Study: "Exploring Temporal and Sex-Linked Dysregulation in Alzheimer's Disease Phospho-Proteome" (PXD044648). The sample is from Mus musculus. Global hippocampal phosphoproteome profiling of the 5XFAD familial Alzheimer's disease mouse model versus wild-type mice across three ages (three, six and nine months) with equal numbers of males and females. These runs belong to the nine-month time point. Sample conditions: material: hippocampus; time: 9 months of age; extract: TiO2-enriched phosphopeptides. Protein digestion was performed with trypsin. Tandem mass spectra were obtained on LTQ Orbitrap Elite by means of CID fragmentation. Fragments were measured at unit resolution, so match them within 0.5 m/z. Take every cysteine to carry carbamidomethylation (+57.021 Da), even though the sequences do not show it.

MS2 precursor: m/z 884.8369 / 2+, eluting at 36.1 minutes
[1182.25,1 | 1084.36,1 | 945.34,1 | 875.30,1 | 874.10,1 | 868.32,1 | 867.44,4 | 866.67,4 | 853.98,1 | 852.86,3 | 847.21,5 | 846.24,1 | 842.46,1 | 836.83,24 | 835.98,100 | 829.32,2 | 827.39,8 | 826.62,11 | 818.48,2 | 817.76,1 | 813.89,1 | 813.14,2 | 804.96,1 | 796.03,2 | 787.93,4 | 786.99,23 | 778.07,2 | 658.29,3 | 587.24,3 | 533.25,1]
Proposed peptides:
1. RETTVAS[Phospho]DS[Phospho]EEEAGK | strong, 90%
Chemical formula: C63H107N19O36P2; Monoisotopic mass: 1767.6601 Da; Intensity explained: 50%; Backbone bonds with an ion: 2 of 14; Taxon: Mus musculus; Stretches of unproven order: R1-V5, S7-K15
Ion assignments:
[1182.25,1 n/a | 1084.36,1 y10-H3PO4 | 945.34,1 n/a | 875.30,1 n/a | 874.10,1 n/a | 868.32,1 n/a | 867.44,4 n/a | 866.67,4 n/a | 853.98,1 n/a | 852.86,3 n/a | 847.21,5 n/a | 846.24,1 y8-H3PO4 | 842.46,1 b8-H3PO4 | 836.83,24 n/a | 835.98,100 precursor-H3PO4(2+) | 829.32,2 n/a | 827.39,8 n/a | 826.62,11 n/a | 818.48,2 n/a | 817.76,1 n/a | 813.89,1 n/a | 813.14,2 n/a | 804.96,1 n/a | 796.03,2 n/a | 787.93,4 n/a | 786.99,23 n/a | 778.07,2 n/a | 658.29,3 b6 | 587.24,3 b5 | 533.25,1 n/a]